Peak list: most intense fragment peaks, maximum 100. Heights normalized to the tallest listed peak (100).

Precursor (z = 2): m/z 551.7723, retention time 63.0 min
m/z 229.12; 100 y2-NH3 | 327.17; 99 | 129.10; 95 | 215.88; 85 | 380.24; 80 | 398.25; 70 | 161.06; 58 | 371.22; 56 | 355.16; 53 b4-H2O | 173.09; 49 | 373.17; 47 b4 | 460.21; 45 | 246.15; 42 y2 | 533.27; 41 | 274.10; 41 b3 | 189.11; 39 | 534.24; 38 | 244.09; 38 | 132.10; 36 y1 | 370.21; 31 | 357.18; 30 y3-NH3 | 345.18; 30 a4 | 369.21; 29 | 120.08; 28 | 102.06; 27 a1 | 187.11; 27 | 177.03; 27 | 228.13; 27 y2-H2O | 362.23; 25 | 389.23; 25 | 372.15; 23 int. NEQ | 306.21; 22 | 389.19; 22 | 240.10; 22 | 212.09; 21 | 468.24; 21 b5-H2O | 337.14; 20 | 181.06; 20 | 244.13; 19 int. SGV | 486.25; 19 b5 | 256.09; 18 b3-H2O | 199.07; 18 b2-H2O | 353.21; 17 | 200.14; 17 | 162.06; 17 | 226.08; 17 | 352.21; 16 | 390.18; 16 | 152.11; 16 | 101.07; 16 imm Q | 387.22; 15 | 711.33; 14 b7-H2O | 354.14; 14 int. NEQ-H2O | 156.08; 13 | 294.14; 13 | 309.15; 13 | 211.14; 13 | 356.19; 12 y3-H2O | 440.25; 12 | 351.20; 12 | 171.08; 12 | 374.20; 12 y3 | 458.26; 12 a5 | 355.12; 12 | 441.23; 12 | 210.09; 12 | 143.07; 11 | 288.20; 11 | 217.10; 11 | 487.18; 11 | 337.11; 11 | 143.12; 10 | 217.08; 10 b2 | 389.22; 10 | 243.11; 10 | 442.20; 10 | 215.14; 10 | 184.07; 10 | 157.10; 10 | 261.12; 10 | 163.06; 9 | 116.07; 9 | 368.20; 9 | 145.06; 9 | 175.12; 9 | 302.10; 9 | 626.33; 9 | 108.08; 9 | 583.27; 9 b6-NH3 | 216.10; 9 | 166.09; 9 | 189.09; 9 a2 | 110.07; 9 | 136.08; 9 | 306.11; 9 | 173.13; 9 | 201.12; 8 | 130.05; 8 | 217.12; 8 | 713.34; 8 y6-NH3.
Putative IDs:
* ESGVINEQNL - low, 50%
* ESGVINEQNI - low, 50%
Leucine and isoleucine cannot be told apart here.
Precursor neutral mass: 1101.530 Da

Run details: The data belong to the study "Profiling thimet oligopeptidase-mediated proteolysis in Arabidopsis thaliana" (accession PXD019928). The sample under study is from Arabidopsis thaliana. Label-free peptidomics compares the endogenous leaf peptidome of wild-type Arabidopsis (Col-0) with a top1top2 thimet oligopeptidase double knockout to find putative TOP substrates in vivo. Three biological replicates per genotype were grown for 6 weeks and leaves harvested. The protease here was trypsin. Mass spectrometer used: Q Exactive HF-X.